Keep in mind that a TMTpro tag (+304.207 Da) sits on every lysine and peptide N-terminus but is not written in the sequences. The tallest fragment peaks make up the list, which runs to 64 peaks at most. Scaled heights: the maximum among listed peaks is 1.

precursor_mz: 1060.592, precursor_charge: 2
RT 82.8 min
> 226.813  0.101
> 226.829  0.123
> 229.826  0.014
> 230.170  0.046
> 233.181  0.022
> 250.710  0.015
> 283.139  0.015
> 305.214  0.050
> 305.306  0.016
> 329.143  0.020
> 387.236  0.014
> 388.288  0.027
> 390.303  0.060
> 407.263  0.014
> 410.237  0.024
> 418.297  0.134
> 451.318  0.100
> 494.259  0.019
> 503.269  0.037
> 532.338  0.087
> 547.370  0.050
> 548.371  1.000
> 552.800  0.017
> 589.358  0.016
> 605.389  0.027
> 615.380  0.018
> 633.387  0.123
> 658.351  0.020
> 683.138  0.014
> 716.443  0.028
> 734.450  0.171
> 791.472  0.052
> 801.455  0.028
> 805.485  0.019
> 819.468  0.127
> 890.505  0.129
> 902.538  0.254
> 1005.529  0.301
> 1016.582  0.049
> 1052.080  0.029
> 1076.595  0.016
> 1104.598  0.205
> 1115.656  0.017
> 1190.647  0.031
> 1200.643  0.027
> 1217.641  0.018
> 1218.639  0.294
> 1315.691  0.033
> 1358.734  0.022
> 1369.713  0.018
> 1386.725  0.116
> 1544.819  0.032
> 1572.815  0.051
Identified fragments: 451.318 = y1, 548.371 = y2, 734.450 = y3, 805.485 = y4, 902.538 = y5, 1016.582 = y6, 1115.656 = y7, 418.297 = b1, 532.338 = b2, 633.387 = b3, 819.468 = b4, 890.505 = b5, 1005.529 = b6, 1104.598 = b7, 1218.639 = b8, 1315.691 = b9, 1386.725 = b10, 1572.815 = b11, 716.443 = y3-H2O, 615.380 = b3-H2O, 801.455 = b4-H2O, 1369.713 = b10-NH3, 390.303 = a1, 605.389 = a3, 791.472 = a4, 1190.647 = a8, 1358.734 = a10, 1544.819 = a11, 1052.080 = p-NH3^2, 283.139 = int. NPA, 329.143 = int. DVN, 305.214 = intact tag
Leading candidate: INTWADVNPAWPK, 0.99
Matched intensity: 85%; Bonds covered: 12 of 12; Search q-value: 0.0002; Protein: Phosphate-binding protein (pstS, Q6MMH3); Position in protein: 138-150; Protein's organism: Bdellovibrio bacteriovorus; Observed mass: 2119.169 Da; Residues whose order the peaks leave open: none

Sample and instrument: organism=Bdellovibrio bacteriovorus HD100. Conditions of this sample: strain: HD100 and K-12 MG1655; material: cell pellet; genotype: wild type; medium: Ca/HEPES buffer. Enzymatic digestion was performed using trypsin. Measured on Orbitrap Fusion Lumos.